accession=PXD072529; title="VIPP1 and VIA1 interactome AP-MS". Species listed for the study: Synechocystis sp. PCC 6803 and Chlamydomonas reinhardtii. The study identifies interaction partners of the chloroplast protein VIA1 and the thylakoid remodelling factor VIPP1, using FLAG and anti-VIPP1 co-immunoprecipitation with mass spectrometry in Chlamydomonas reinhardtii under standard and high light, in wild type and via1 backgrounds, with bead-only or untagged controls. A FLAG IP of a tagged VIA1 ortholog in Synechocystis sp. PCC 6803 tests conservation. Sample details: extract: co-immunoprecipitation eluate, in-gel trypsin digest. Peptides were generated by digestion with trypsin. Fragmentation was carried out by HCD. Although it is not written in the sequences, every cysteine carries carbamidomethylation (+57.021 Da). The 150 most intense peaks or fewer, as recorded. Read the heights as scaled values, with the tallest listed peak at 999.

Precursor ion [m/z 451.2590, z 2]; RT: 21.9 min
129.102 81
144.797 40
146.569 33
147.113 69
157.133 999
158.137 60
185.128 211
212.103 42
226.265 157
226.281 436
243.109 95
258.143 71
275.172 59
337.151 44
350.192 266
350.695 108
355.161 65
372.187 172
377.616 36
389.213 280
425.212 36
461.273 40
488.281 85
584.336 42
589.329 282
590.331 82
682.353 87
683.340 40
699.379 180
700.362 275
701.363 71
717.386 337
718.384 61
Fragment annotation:
* 147.113 = y1 +K
* 275.172 = y2 +Q
* 389.213 = y3 +N
* 488.281 = y4 +V
* 589.329 = y5 +T
* 717.386 = y6 +Q
* 185.128 = b2 +AI
* 129.102 = y1-H2O
* 258.143 = y2-NH3
* 372.187 = y3-NH3
* 699.379 = y6-H2O
* 700.362 = y6-NH3
* 350.192 = y6-H2O++
* 157.133 = a2
* 243.109 = NQ internal
* 158.137 = a2 isotope
* 350.695 = y6-H2O++ isotope
* 590.331 = y5 isotope
* 701.363 = y6-NH3 isotope
* 718.384 = y6 isotope
Sequence: AIQTVNQK [almost certain, 99%]
Modifications: none | Molecular formula: C38H68N12O13 | Calculated mass: 900.5029 Da | Precursor error: +0.6 ppm | Explained intensity: 78% | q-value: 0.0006 | Residues the ladder does not order: A1-I2